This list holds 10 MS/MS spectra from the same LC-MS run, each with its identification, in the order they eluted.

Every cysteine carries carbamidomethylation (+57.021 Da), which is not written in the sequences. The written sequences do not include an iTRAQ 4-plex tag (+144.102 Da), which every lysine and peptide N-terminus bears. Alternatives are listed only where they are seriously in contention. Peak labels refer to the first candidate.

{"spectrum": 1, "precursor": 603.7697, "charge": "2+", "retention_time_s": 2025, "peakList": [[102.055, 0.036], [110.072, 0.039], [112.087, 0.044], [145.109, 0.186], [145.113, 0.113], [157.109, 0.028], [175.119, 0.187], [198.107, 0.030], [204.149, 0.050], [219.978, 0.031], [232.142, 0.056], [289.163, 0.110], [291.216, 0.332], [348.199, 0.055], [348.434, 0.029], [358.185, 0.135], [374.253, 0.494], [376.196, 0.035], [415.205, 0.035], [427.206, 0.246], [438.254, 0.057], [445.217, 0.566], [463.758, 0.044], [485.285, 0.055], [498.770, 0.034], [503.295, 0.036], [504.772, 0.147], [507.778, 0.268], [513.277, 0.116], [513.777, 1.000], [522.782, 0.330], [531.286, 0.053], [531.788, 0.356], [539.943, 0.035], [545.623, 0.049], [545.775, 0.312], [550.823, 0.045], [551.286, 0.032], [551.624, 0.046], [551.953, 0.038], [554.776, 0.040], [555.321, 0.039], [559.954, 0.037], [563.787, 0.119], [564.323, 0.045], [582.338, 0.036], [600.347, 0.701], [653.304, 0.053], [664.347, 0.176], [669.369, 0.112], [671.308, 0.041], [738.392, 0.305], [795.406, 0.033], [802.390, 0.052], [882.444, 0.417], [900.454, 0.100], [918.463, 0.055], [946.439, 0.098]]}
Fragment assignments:
| m/z | ion |
|---|---|
| 102.055 | imm. E |
| 145.109 | whole tag |
| 204.149 | a(1) |
| 232.142 | b(1) |
| 289.163 | b(2) |
| 291.216 | y(1) |
| 348.199 | a(3) |
| 358.185 | b(3)-H2O |
| 374.253 | y(2)-CH4SO |
| 376.196 | b(3) |
| 438.254 | y(2) |
| 445.217 | b(4)-H3PO4 |
| 503.295 | y(3)-CH4SO |
| 600.347 | y(4)-CH4SO |
| 664.347 | y(4) |
| 671.308 | b(6)-H3PO4 |
Proposed peptide: SGSS[+79.9663]PEM[+15.9949]K (probable, 90%); SGS[+79.9663]SPEM[+15.9949]K (outside chance, 5%)
The doubt is over which residue is modified.
Theoretical neutral mass: 1205.5243 Da; Precursor mass error: +0.5 ppm; Intensity explained: 37%; Cleavages seen: 6 of 7; Protein's organism: Mus musculus

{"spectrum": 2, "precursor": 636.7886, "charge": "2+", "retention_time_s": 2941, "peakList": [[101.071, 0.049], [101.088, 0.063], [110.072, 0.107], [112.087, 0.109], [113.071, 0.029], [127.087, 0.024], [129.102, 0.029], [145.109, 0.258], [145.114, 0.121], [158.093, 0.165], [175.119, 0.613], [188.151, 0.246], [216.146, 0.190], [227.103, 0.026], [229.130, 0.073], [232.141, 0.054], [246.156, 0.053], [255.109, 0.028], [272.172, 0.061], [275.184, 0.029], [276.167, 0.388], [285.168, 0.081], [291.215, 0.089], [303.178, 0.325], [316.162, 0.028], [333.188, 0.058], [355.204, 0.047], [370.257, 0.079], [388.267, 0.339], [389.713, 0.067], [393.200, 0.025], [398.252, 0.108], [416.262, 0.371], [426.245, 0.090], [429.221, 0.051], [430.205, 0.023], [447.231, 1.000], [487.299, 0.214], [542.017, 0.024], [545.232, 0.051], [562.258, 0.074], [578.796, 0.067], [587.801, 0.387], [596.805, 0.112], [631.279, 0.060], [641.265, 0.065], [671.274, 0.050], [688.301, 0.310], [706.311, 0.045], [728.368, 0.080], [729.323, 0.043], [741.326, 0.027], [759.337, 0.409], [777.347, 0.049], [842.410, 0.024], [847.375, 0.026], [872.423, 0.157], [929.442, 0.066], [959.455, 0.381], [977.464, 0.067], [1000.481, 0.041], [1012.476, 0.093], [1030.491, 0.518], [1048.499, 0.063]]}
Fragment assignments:
| m/z | ion |
|---|---|
| 112.087 | imm. R-NH3 |
| 145.109 | whole tag |
| 158.093 | y(1)-NH3 |
| 175.119 | y(1) |
| 188.151 | a(1) |
| 216.146 | b(1) |
| 229.130 | y(2)-NH3 |
| 246.156 | y(2) |
| 275.184 | a(2) |
| 285.168 | b(2)-H2O |
| 303.178 | b(2) |
| 316.162 | y(3)-NH3 |
| 333.188 | y(3) |
| 388.267 | a(3) |
| 398.252 | b(3)-H2O |
| 416.262 | b(3) |
| 429.221 | y(5)-H2O |
| 430.205 | y(5)-NH3 |
| 447.231 | y(5) |
| 487.299 | b(4) |
| 545.232 | y(6)-NH3 |
| 562.258 | y(6) |
| 587.801 | precursor-H3PO4^2+ |
| 631.279 | y(7)-H3PO4 |
| 688.301 | y(8)-H3PO4 |
| 728.368 | b(7)-H3PO4 |
| 759.337 | y(9)-H3PO4 |
| 842.410 | b(9)-H3PO4 |
| 872.423 | y(10)-H3PO4 |
| 929.442 | b(10)-H3PO4 |
| 959.455 | y(11)-H3PO4 |
| 1000.481 | b(11)-H3PO4 |
Proposed peptide: ASLAGS[+79.9663]DGGSAR (secure, 99%)
Theoretical neutral mass: 1271.5629 Da; Precursor mass error: -0.2 ppm; Intensity explained: 71%; Cleavages seen: 9 of 11; Protein's organism: Mus musculus

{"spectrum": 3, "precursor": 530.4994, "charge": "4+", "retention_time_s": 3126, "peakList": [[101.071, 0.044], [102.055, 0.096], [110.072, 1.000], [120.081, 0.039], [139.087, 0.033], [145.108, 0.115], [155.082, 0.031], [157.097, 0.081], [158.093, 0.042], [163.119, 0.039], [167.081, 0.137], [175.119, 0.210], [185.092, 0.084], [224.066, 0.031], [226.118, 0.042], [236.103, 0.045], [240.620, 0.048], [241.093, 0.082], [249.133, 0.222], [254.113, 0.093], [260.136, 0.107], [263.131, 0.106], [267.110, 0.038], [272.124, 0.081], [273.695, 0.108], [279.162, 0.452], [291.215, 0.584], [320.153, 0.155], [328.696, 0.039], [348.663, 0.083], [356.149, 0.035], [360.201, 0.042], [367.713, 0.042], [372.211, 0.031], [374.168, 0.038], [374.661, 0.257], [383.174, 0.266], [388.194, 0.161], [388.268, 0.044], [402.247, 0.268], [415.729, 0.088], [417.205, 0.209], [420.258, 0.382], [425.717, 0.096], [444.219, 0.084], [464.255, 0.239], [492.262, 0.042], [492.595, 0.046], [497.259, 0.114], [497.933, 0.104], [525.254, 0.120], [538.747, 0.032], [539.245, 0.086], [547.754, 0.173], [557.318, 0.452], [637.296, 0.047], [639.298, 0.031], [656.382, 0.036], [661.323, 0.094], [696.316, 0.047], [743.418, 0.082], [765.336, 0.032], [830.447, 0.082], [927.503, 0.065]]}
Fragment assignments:
| m/z | ion |
|---|---|
| 101.071 | imm. Q |
| 102.055 | imm. E |
| 110.072 | imm. H |
| 145.108 | whole tag |
| 157.097 | internal-PS-CO |
| 167.081 | internal-PS-H2O |
| 185.092 | internal-PS |
| 254.113 | internal-PSS-H2O |
| 260.136 | b(1) |
| 263.131 | b(3)^2+ |
| 267.110 | internal-HE |
| 272.124 | internal-PSS |
| 279.162 | y(3)^2+ |
| 291.215 | y(1) |
| 320.153 | b(4)^2+ |
| 328.696 | y(4)^2+ |
| 348.663 | b(5)^2+ |
| 360.201 | a(2) |
| 372.211 | y(5)^2+ |
| 383.174 | b(6)-H3PO4^2+ |
| 388.194 | b(2) |
| 402.247 | y(2)-H2O |
| 415.729 | y(6)^2+ |
| 420.258 | y(2) |
| 464.255 | y(7)^2+ |
| 497.259 | a(3) |
| 525.254 | b(3) |
| 547.754 | b(9)-H3PO4^2+ |
| 557.318 | y(3) |
| 637.296 | internal-PSSVHE |
| 639.298 | b(4) |
| 656.382 | y(4) |
| 696.316 | b(5) |
| 743.418 | y(5) |
| 765.336 | b(6)-H3PO4 |
| 830.447 | y(6) |
| 927.503 | y(7) |
Proposed peptide: DQHNGS[+79.9663]LTDPSSVHEK (probable, 95%)
Theoretical neutral mass: 2117.9623 Da; Precursor mass error: +2.9 ppm; Intensity explained: 74%; Cleavages seen: 12 of 15; Protein's organism: Mus musculus

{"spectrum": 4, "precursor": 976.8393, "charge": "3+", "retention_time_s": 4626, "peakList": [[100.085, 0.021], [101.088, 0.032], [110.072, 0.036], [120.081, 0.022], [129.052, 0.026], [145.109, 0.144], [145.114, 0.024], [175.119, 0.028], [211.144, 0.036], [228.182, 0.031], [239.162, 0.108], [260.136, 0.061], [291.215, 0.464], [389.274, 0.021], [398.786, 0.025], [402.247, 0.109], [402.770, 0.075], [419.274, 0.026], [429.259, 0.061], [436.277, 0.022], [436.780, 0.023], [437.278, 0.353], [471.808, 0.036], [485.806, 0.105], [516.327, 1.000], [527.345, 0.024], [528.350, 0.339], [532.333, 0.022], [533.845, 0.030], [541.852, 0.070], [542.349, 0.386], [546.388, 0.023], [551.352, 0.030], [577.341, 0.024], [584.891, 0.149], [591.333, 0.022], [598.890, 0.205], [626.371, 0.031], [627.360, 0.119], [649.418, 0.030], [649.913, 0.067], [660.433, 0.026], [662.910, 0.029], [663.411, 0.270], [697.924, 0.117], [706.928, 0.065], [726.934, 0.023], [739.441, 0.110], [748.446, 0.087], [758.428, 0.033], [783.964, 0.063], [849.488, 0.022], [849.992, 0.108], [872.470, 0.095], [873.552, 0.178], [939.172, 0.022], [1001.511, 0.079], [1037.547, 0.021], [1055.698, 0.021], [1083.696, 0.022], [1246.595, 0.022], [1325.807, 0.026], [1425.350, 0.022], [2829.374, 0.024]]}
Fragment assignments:
| m/z | ion |
|---|---|
| 145.109 | whole tag |
| 211.144 | internal-PL |
| 260.136 | b(1) |
| 291.215 | y(1) |
| 402.247 | y(2)-NH3 |
| 402.770 | b(3)^2+ |
| 419.274 | y(2) |
| 437.278 | b(4)-H3PO4^2+ |
| 485.806 | b(5)-H3PO4^2+ |
| 516.327 | y(3) |
| 532.333 | b(2) |
| 542.349 | b(6)-H3PO4^2+ |
| 591.333 | b(6)^2+ |
| 598.890 | b(7)-H3PO4^2+ |
| 626.371 | y(4)-H2O |
| 627.360 | y(4)-NH3 |
| 663.411 | b(8)-H3PO4^2+ |
| 706.928 | b(9)-H3PO4^2+ |
| 758.428 | y(5) |
| 849.992 | b(12)-H3PO4^2+ |
| 872.470 | y(6) |
| 873.552 | b(4)-H3PO4 |
| 1001.511 | y(7) |
| 1083.696 | b(6)-H3PO4 |
| 1246.595 | y(9) |
| 1325.807 | b(8)-H3PO4 |
Proposed peptide: DKKS[+79.9663]PLIESTANMENNQPQK (secure, 99%)
Theoretical neutral mass: 2927.4911 Da; Precursor mass error: +1.7 ppm; Intensity explained: 68%; Cleavages seen: 11 of 19; Protein's organism: Mus musculus

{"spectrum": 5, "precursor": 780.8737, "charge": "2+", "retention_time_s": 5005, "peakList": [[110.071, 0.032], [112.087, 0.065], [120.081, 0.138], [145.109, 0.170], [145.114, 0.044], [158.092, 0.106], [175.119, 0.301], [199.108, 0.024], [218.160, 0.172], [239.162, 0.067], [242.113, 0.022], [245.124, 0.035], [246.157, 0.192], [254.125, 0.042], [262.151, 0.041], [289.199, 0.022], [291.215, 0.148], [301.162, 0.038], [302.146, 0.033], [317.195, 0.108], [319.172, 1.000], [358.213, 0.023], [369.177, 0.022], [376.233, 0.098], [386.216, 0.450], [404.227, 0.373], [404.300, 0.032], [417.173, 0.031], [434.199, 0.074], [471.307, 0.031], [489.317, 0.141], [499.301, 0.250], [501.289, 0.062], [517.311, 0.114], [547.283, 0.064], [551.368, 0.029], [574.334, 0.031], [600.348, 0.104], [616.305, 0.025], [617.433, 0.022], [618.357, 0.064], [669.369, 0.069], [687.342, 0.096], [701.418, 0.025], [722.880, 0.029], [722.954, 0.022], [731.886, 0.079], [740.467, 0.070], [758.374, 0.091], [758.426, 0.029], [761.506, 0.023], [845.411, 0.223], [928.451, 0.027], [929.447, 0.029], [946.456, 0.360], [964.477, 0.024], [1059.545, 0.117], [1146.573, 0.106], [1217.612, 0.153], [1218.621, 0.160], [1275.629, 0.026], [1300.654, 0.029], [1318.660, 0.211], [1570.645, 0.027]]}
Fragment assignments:
| m/z | ion |
|---|---|
| 112.087 | imm. R-NH3 |
| 145.109 | whole tag |
| 158.092 | y(1)-NH3 |
| 175.119 | y(1) |
| 218.160 | a(1) |
| 245.124 | y(2)-NH3 |
| 246.157 | b(1) |
| 262.151 | y(2) |
| 289.199 | a(2) |
| 301.162 | y(3)-H2O |
| 302.146 | y(3)-NH3 |
| 317.195 | b(2) |
| 319.172 | y(3) |
| 376.233 | a(3) |
| 386.216 | b(3)-H2O |
| 404.227 | b(3) |
| 417.173 | y(4)-NH3 |
| 434.199 | y(4) |
| 489.317 | a(4) |
| 499.301 | b(4)-H2O |
| 517.311 | b(4) |
| 547.283 | y(5) |
| 600.348 | b(5)-H2O |
| 616.305 | y(6)-H3PO4 |
| 618.357 | b(5) |
| 687.342 | y(7)-H3PO4 |
| 731.886 | precursor-H3PO4^2+ |
| 758.374 | y(8)-H3PO4 |
| 845.411 | y(9)-H3PO4 |
| 946.456 | y(10)-H3PO4 |
| 1059.545 | y(11)-H3PO4 |
| 1146.573 | y(12)-H3PO4 |
| 1217.612 | y(13)-H3PO4 |
| 1218.621 | y(13)-H3PO4 M+1 |
Proposed peptide: TASLTSAAS[+79.9663]IDGSR (secure, 98%)
Theoretical neutral mass: 1559.7314 Da; Precursor mass error: +0.9 ppm; Intensity explained: 79%; Cleavages seen: 10 of 13; Protein's organism: Mus musculus

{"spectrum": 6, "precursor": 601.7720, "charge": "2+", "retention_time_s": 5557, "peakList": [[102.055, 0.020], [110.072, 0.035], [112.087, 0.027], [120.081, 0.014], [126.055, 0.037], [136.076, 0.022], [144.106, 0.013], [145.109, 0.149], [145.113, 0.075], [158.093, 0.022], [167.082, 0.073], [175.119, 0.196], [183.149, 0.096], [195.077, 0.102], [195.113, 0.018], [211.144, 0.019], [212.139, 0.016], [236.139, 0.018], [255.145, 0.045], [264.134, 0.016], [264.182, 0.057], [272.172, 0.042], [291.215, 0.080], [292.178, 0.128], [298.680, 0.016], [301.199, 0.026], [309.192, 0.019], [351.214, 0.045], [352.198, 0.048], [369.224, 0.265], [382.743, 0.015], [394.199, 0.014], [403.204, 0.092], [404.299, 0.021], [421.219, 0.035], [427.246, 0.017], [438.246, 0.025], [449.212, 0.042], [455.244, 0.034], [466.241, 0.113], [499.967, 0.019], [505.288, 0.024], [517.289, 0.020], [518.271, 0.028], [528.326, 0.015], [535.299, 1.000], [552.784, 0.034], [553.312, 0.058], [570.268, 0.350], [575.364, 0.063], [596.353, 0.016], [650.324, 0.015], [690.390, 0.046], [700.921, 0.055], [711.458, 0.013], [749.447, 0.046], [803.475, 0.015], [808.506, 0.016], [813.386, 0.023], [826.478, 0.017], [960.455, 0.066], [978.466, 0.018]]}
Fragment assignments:
| m/z | ion |
|---|---|
| 112.087 | imm. R-NH3 |
| 120.081 | imm. F |
| 136.076 | imm. Y |
| 145.109 | whole tag |
| 158.093 | y(1)-NH3 |
| 175.119 | y(1) |
| 195.113 | internal-PP |
| 255.145 | y(2)-NH3 |
| 264.182 | a(1) |
| 272.172 | y(2) |
| 292.178 | b(1) |
| 351.214 | y(3)-H2O |
| 352.198 | y(3)-NH3 |
| 369.224 | y(3) |
| 427.246 | a(2) |
| 438.246 | y(4)-H3PO4 |
| 455.244 | b(2) |
| 535.299 | y(5)-H3PO4 |
| 552.784 | precursor-H3PO4^2+ |
| 570.268 | b(3) |
| 650.324 | y(6)-H3PO4 |
| 813.386 | y(7)-H3PO4 |
Proposed peptide: FYDPS[+79.9663]PPR (secure, 99%)
Theoretical neutral mass: 1201.5291 Da; Precursor mass error: +0.3 ppm; Intensity explained: 63%; Cleavages seen: 6 of 7

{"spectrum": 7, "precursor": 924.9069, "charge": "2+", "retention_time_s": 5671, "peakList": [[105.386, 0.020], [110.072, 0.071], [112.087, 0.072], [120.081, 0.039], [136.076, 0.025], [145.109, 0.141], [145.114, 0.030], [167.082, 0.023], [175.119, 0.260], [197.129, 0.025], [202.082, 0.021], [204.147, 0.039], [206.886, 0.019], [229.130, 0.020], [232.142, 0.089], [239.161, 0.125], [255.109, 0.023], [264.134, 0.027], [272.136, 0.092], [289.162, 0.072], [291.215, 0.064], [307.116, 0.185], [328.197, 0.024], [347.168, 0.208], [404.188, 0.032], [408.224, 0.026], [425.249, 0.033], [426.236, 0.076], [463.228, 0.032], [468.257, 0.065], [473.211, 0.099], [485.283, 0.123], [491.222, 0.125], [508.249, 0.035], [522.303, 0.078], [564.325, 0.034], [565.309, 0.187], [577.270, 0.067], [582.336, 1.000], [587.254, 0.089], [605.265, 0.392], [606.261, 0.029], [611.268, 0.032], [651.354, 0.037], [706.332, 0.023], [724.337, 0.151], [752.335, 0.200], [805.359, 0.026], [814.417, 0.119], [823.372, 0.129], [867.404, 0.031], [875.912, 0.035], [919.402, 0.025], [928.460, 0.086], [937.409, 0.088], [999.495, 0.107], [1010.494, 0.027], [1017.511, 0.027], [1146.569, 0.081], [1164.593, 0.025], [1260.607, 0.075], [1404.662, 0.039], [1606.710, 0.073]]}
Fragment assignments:
| m/z | ion |
|---|---|
| 112.087 | imm. R-NH3 |
| 120.081 | imm. F |
| 136.076 | imm. Y |
| 145.109 | whole tag |
| 175.119 | y(1) |
| 197.129 | internal-PV |
| 202.082 | internal-SN |
| 204.147 | a(1) |
| 232.142 | b(1) |
| 272.136 | y(2)-NH3 |
| 289.162 | y(2) |
| 347.168 | b(2) |
| 404.188 | b(3) |
| 408.224 | internal-PPVN |
| 463.228 | a(4) |
| 468.257 | y(4)-NH3 |
| 473.211 | b(4)-H2O |
| 485.283 | y(4) |
| 491.222 | b(4) |
| 565.309 | y(5)-NH3 |
| 577.270 | a(5) |
| 582.336 | y(5) |
| 587.254 | b(5)-H2O |
| 605.265 | b(5) |
| 651.354 | y(6)-H3PO4 |
| 724.337 | a(6) |
| 752.335 | b(6) |
| 805.359 | b(7)-H2O |
| 814.417 | y(7)-H3PO4 |
| 823.372 | b(7) |
| 875.912 | precursor-H3PO4^2+ |
| 919.402 | b(8)-H2O |
| 928.460 | y(8)-H3PO4 |
| 937.409 | b(8) |
| 999.495 | y(9)-H3PO4 |
| 1146.569 | y(10)-H3PO4 |
| 1260.607 | y(11)-H3PO4 |
| 1404.662 | y(13)-H3PO4 |
Proposed peptide: SDGSNFANYS[+79.9663]PPVNR (secure, 99%)
Theoretical neutral mass: 1847.7961 Da; Precursor mass error: +1.7 ppm; Intensity explained: 80%; Cleavages seen: 12 of 14; Protein's organism: Mus musculus

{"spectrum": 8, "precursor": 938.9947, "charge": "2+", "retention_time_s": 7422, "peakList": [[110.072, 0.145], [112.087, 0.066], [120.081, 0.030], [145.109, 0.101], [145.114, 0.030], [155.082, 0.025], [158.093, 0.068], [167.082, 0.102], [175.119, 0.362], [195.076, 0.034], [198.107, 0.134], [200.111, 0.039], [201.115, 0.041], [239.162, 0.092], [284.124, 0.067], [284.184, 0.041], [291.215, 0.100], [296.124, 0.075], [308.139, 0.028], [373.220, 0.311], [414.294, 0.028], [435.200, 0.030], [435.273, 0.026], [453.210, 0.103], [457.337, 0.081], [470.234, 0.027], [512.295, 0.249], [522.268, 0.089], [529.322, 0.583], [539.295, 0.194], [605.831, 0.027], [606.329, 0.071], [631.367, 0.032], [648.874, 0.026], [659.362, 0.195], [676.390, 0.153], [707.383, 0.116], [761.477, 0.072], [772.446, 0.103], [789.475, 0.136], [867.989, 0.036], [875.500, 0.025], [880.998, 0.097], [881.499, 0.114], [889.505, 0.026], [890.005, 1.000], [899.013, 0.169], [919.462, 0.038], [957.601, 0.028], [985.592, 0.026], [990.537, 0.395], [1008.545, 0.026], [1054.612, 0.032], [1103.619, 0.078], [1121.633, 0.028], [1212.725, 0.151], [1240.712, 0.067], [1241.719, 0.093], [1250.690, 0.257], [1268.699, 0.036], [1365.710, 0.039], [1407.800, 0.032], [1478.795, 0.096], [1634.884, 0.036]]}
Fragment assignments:
| m/z | ion |
|---|---|
| 112.087 | imm. R-NH3 |
| 120.081 | imm. F |
| 145.109 | whole tag |
| 158.093 | y(1)-NH3 |
| 175.119 | y(1) |
| 373.220 | y(3) |
| 414.294 | b(2) |
| 512.295 | b(3)-NH3 |
| 529.322 | b(3) |
| 539.295 | y(5)-H3PO4 |
| 659.362 | b(4)-NH3 |
| 676.390 | b(4) |
| 707.383 | y(7)-H3PO4 |
| 761.477 | a(5) |
| 772.446 | b(5)-NH3 |
| 789.475 | b(5) |
| 890.005 | precursor-H3PO4^2+ |
| 957.601 | a(7) |
| 985.592 | b(7) |
| 990.537 | y(10)-H3PO4 |
| 1054.612 | b(8)-H2O |
| 1103.619 | y(11)-H3PO4 |
| 1212.725 | a(10) |
| 1240.712 | b(10) |
| 1241.719 | b(10) M+1 |
| 1250.690 | y(12)-H3PO4 |
| 1365.710 | y(13)-H3PO4 |
| 1478.795 | y(14)-H3PO4 |
Proposed peptide: RIDFIPVSPAPS[+79.9663]PTR (secure, 98%)
Theoretical neutral mass: 1875.9730 Da; Precursor mass error: +1.0 ppm; Intensity explained: 70%; Cleavages seen: 8 of 14; Protein's organism: Mus musculus

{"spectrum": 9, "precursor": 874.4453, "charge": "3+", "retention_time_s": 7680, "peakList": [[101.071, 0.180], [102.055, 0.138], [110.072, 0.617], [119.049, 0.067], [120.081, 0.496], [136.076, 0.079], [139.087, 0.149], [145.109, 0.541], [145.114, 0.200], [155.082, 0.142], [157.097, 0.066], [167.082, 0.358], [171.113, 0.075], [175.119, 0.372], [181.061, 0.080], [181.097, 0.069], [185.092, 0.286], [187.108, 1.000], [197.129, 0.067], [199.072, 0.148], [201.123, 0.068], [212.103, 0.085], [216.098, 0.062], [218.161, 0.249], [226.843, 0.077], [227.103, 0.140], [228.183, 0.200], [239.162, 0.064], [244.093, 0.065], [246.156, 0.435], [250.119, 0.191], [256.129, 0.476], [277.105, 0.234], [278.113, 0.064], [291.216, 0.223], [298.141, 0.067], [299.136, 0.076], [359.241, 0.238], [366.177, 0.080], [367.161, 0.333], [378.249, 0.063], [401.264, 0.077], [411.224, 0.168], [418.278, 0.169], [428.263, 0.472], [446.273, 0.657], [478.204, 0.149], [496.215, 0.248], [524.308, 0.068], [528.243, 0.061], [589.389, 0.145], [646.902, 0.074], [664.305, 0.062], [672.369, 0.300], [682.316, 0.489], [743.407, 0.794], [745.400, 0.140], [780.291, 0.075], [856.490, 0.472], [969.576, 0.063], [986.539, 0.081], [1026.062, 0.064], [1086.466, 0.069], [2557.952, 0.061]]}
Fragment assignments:
| m/z | ion |
|---|---|
| 101.071 | imm. Q |
| 102.055 | imm. E |
| 145.109 | whole tag |
| 155.082 | internal-PG |
| 157.097 | internal-SP-CO |
| 167.082 | internal-SP-H2O |
| 185.092 | internal-SP |
| 187.108 | y(2) |
| 201.123 | internal-IS |
| 212.103 | internal-PGG |
| 216.098 | internal-SQ |
| 218.161 | a(1) |
| 227.103 | internal-PE |
| 244.093 | internal-QD |
| 246.156 | b(1) |
| 256.129 | y(3)-H3PO4 |
| 298.141 | internal-PEA |
| 299.136 | internal-PGGS |
| 359.241 | b(2) |
| 401.264 | internal-KQ |
| 411.224 | internal-PEAL |
| 418.278 | a(3) |
| 428.263 | b(3)-H2O |
| 446.273 | b(3) |
| 524.308 | internal-PEALL |
| 528.243 | y(6)-H3PO4 |
| 672.369 | b(5) |
| 682.316 | y(8)-H3PO4 |
| 743.407 | b(6) |
| 780.291 | y(8) |
| 856.490 | b(7) |
| 969.576 | b(8) |
Proposed peptide: TISPEALLTQQDKQPGGSQS[+79.9663]PA (probable, 95%); TISPEALLTQQDKQPGGS[+79.9663]QSPA (outside chance, 5%)
The doubt is over which residue is modified.
Theoretical neutral mass: 2620.2989 Da; Precursor mass error: +5.8 ppm; Intensity explained: 63%; Cleavages seen: 9 of 21; Protein's organism: Mus musculus

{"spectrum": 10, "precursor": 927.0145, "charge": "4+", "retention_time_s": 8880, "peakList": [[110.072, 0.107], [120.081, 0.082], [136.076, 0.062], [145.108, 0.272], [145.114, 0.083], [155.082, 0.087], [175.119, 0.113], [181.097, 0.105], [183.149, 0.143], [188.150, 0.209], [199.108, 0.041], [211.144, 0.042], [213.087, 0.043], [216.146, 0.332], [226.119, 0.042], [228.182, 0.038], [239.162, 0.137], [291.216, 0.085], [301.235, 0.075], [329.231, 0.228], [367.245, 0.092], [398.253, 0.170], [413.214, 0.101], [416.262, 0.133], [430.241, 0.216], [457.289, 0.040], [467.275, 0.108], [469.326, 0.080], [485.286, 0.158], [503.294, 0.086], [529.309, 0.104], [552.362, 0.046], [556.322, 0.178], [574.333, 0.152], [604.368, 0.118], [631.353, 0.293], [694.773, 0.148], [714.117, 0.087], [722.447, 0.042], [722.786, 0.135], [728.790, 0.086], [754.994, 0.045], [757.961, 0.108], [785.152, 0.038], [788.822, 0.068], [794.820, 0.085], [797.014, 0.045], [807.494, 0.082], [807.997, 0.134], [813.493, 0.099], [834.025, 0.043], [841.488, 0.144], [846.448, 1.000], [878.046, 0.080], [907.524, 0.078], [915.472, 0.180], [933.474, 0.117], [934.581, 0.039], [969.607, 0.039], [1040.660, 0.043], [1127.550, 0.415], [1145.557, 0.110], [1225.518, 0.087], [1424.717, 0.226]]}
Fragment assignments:
| m/z | ion |
|---|---|
| 136.076 | imm. Y |
| 145.108 | whole tag |
| 155.082 | internal-GP |
| 175.119 | y(1) |
| 181.097 | internal-TP-H2O |
| 183.149 | internal-PI-CO |
| 188.150 | a(1) |
| 199.108 | internal-TP |
| 211.144 | internal-PI |
| 213.087 | internal-PD |
| 216.146 | b(1) |
| 226.119 | internal-AGP |
| 301.235 | a(2) |
| 329.231 | b(2) |
| 367.245 | internal-PIR |
| 398.253 | b(3)-H2O |
| 413.214 | y(4)-NH3 |
| 416.262 | b(3) |
| 430.241 | y(4) |
| 469.326 | internal-PVK |
| 485.286 | b(4)-H2O |
| 503.294 | b(4) |
| 529.309 | y(5) |
| 556.322 | b(5)-H2O |
| 574.333 | b(5) |
| 604.368 | b(11)^2+ |
| 631.353 | b(6) |
| 694.773 | b(18)^3+ |
| 757.961 | b(14)^2+ |
| 807.494 | b(15)^2+ |
| 807.997 | b(15)^2+ M+1 |
| 813.493 | a(8) |
| 841.488 | b(8) |
| 846.448 | y(8) |
| 915.472 | y(9)-H3PO4 |
| 1127.550 | y(11)-H3PO4 |
| 1225.518 | y(11) |
| 1424.717 | y(14)-H3PO4 |
Proposed peptide: ALSSAGPIPIRPPIVPVKTPTVPDS[+79.9663]PGYVGPTR (secure, 98%)
Theoretical neutral mass: 3704.0310 Da; Precursor mass error: -0.6 ppm; Intensity explained: 77%; Cleavages seen: 16 of 32; Protein's organism: Mus musculus

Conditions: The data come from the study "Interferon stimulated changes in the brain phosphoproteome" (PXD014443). Sample source (organism): Mus musculus. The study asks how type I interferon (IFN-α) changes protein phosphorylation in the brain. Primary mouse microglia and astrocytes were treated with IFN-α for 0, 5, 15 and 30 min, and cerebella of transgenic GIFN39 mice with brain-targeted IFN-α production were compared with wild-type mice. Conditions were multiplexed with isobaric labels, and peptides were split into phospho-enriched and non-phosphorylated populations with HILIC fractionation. Sample conditions: material: primary astrocytes; extract: singly phosphorylated peptides; fraction: 2. Digestion enzyme: trypsin. Instrument | Q Exactive.